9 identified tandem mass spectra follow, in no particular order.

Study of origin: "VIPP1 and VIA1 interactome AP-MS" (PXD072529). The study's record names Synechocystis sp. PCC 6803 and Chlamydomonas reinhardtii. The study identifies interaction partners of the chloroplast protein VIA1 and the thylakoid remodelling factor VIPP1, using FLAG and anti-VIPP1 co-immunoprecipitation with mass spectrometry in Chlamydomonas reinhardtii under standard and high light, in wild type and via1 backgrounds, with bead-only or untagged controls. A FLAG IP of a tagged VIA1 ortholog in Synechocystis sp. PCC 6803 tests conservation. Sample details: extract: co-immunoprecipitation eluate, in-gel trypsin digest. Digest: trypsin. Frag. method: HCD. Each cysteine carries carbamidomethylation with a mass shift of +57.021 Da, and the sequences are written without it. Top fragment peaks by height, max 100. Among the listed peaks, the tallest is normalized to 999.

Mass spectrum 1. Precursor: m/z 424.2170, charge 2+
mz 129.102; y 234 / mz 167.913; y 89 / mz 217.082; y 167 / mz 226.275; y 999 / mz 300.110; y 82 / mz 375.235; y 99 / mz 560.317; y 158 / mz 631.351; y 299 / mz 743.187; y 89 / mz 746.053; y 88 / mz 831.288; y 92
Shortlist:
  TDAGQLSR (very likely, 90%)
Explained intensity: 30%
Bonds covered: 3 of 7
From protein: Uncharacterized protein (CHLRE_12g513950v5, A8JHB2)
Ions assigned:
- y3, 375.235
- y5, 560.317
- y6, 631.351
- b2, 217.082

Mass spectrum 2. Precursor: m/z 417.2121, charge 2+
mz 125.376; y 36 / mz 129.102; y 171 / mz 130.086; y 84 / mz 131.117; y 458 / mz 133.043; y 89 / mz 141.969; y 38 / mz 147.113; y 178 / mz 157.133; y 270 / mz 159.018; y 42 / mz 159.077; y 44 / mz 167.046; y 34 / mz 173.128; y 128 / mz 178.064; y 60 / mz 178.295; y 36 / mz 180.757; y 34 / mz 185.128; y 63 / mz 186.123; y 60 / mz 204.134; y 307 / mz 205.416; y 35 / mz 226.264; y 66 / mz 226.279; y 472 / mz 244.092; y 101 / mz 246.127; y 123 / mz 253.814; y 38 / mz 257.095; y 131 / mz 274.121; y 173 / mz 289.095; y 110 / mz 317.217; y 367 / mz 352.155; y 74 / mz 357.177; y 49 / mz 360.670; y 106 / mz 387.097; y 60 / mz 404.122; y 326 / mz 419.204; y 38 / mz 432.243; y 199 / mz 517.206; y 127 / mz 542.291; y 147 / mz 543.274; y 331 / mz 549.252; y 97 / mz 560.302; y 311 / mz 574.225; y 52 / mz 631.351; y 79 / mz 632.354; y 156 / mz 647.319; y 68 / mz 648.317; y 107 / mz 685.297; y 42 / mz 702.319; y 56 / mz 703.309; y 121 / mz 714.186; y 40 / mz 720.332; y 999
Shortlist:
  LCQDLGK (near certain, 99%)
Explained intensity: 63%
Bonds covered: 6 of 6
From protein: EF-hand domain-containing protein (CHLRE_01g016300v5, A0A2K3E5V6)
Ions assigned:
- y1, 147.113
- y2, 204.134
- y3, 317.217
- y4, 432.243
- y5, 560.302
- y6, 720.332
- y6²⁺, 360.670
- b2, 274.121
- b4, 517.206
- y1-H2O, 129.102
- y1-NH3, 130.086
- y2-H2O, 186.123
- y5-H2O, 542.291
- y5-NH3, 543.274
- y6-H2O, 702.319
- y6-NH3, 703.309
- y6-NH3²⁺, 352.155
- a2, 246.127
- QD internal, 244.092
- CQ internal, 289.095
- QDL internal, 357.177
- CQD internal, 404.122
- Imm-C(cam), 133.043

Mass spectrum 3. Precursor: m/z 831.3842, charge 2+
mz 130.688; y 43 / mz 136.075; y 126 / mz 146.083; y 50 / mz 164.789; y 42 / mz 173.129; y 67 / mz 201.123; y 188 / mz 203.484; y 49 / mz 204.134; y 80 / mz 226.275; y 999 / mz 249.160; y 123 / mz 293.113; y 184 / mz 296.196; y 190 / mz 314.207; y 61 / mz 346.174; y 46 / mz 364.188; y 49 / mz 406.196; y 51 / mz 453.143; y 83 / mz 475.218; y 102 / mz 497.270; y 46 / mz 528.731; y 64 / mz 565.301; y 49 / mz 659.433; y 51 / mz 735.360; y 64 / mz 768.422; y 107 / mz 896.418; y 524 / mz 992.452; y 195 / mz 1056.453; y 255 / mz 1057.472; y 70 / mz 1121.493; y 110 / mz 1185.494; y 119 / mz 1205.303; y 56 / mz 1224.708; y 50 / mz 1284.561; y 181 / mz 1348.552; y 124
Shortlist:
  ISIYECPSM(ox)TM(ox)LGK (near certain, 99%)
Explained intensity: 60%
Bonds covered: 7 of 13
From protein: Eukaryotic translation initiation factor 3 subunit B (CHLRE_03g190100v5, A8IRV6)
Ions assigned:
- y2, 204.134
- y5, 565.301
- y8, 896.418
- y9, 1056.453
- y9²⁺, 528.731
- y10, 1185.494
- y11, 1348.552
- b2, 201.123
- b3, 314.207
- y9-CH4SO, 992.452
- y10-CH4SO, 1121.493
- y11-CH4SO, 1284.561
- b3-H2O, 296.196
- a2, 173.129
- YE internal, 293.113
- SIY-H2O internal, 346.174
- SIY internal, 364.188
- IYE internal, 406.196
- YEC internal, 453.143
- Imm-Y, 136.075

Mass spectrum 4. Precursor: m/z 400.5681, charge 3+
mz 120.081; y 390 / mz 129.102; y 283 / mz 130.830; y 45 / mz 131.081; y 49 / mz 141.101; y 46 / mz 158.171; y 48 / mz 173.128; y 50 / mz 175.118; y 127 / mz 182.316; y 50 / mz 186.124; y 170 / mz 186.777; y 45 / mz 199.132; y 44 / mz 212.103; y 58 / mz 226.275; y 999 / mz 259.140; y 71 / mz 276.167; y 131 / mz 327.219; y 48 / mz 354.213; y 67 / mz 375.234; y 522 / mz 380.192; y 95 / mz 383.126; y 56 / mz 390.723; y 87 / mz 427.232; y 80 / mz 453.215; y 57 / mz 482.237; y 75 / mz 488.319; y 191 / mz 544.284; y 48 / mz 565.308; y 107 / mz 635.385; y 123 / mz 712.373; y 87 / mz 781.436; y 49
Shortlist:
  GKPAPNFIVTR (near certain, 99%)
Explained intensity: 50%
Bonds covered: 7 of 10
From protein: Importin subunit alpha (CHLRE_04g215850v5, A8J9Q1)
Ions assigned:
- y1, 175.118
- y2, 276.167
- y3, 375.234
- y4, 488.319
- y5, 635.385
- b2, 186.124
- b4, 354.213
- b6, 565.308
- b7, 712.373
- y2-NH3, 259.140
- PN internal, 212.103
- PAPN internal, 380.192
- Imm-F, 120.081

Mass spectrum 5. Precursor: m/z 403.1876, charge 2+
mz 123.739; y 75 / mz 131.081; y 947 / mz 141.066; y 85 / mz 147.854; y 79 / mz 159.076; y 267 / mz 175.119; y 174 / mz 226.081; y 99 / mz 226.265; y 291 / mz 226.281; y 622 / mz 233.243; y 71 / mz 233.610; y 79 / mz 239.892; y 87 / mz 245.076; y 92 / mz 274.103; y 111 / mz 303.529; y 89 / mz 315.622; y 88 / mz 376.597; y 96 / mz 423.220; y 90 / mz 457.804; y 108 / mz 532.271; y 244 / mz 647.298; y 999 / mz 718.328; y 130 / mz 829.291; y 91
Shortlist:
  SADEVER (very likely, 90%)
Explained intensity: 61%
Bonds covered: 4 of 6
From protein: RRM domain-containing protein (CHLRE_10g439700v5, A8IIL8)
Ions assigned:
- y1, 175.119
- y4, 532.271
- y5, 647.298
- y6, 718.328
- b2, 159.076
- b3, 274.103
- b2-H2O, 141.066
- a2, 131.081
- DE internal, 245.076

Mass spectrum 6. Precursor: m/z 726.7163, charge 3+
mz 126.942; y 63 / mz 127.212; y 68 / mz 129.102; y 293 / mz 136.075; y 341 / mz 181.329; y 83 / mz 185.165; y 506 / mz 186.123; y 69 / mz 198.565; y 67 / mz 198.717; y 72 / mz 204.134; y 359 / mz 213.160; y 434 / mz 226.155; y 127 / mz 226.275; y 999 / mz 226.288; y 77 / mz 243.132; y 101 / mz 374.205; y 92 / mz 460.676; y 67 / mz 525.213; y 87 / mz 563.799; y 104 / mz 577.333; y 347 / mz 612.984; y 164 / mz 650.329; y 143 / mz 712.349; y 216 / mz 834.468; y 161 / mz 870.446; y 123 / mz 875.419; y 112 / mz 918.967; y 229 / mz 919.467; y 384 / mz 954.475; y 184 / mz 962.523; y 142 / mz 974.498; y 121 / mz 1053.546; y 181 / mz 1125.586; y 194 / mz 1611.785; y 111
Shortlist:
  VLEPKEEEVYQEKPYIGK (near certain, 99%)
Explained intensity: 72%
Bonds covered: 10 of 17
From protein: 40S ribosomal protein S3 (CHLRE_02g102250v5, A0A2K3E2C7)
Ions assigned:
- y2, 204.134
- y5, 577.333
- y7, 834.468
- y8, 962.523
- y9, 1125.586
- y13, 1611.785
- y14²⁺, 870.446
- y15²⁺, 918.967
- y15³⁺, 612.984
- b2, 213.160
- b8, 954.475
- b9, 1053.546
- y1-H2O, 129.102
- y2-H2O, 186.123
- y16-H2O²⁺, 974.498
- a2, 185.165
- PK internal, 226.155
- LE internal, 243.132
- PYI internal, 374.205
- PKEEEV internal, 712.349
- Imm-Y, 136.075
- y15²⁺ 13C, 919.467

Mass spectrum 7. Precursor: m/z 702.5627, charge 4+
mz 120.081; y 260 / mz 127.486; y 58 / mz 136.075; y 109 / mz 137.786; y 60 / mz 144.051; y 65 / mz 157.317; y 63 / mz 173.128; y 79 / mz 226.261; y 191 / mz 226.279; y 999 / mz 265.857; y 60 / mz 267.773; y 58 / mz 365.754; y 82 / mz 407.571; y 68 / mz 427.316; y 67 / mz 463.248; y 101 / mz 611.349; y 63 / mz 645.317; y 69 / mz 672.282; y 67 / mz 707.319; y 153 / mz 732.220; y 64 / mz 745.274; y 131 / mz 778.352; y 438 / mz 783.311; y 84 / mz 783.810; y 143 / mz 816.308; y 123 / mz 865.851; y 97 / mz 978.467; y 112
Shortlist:
  RNDDEDAKEEMYSFVTVAEDQSTK (very likely, 90%)
Explained intensity: 45%
Bonds covered: 7 of 23
Ions assigned:
- y4, 463.248
- y6, 707.319
- y7, 778.352
- y9, 978.467
- b6, 745.274
- b7, 816.308
- b14²⁺, 865.851
- b13-H2O²⁺, 783.311
- b13-NH3²⁺, 783.810
- Imm-F, 120.081
- Imm-Y, 136.075

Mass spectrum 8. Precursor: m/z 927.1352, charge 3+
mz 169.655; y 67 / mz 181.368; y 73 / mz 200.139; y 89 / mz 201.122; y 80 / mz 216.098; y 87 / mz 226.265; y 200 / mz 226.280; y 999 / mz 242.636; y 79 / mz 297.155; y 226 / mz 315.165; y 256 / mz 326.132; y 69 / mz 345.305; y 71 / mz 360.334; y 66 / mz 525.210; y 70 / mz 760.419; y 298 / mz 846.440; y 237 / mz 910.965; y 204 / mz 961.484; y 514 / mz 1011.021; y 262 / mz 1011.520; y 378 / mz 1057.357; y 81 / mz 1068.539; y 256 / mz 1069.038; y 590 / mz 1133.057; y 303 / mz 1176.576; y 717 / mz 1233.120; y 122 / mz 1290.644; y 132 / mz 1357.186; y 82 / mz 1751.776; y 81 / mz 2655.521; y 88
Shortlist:
  VTNLSEDVTEGDLQELFRPFGAVSR (very likely, 90%)
Explained intensity: 67%
Bonds covered: 10 of 24
From protein: Eukaryotic translation initiation factor 3 subunit G (CHLRE_06g269450v5, A0A2K3DN75)
Ions assigned:
- y13²⁺, 760.419
- y15²⁺, 846.440
- y16²⁺, 910.965
- y17²⁺, 961.484
- y18²⁺, 1011.021
- y19²⁺, 1068.539
- y20²⁺, 1133.057
- y21²⁺, 1176.576
- y22²⁺, 1233.120
- b2, 201.122
- b3, 315.165
- b3-H2O, 297.155
- TN internal, 216.098
- y18²⁺ 13C, 1011.520
- y19²⁺ 13C, 1069.038

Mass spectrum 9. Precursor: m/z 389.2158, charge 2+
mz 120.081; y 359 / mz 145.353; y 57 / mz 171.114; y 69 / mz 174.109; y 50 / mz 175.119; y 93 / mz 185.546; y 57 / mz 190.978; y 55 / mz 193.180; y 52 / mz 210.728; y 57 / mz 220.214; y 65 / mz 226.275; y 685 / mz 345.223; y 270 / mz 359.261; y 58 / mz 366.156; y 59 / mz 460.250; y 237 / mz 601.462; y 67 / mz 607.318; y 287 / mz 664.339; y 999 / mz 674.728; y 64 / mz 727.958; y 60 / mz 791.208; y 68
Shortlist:
  LGFDAVR (near certain, 99%)
Explained intensity: 61%
Bonds covered: 5 of 6
From protein: assimilatory sulfite reductase (ferredoxin) (CHLRE_16g693202v5, A0A2K3CSG3)
Ions assigned:
- y1, 175.119
- y3, 345.223
- y4, 460.250
- y5, 607.318
- y6, 664.339
- b2, 171.114
- Imm-F, 120.081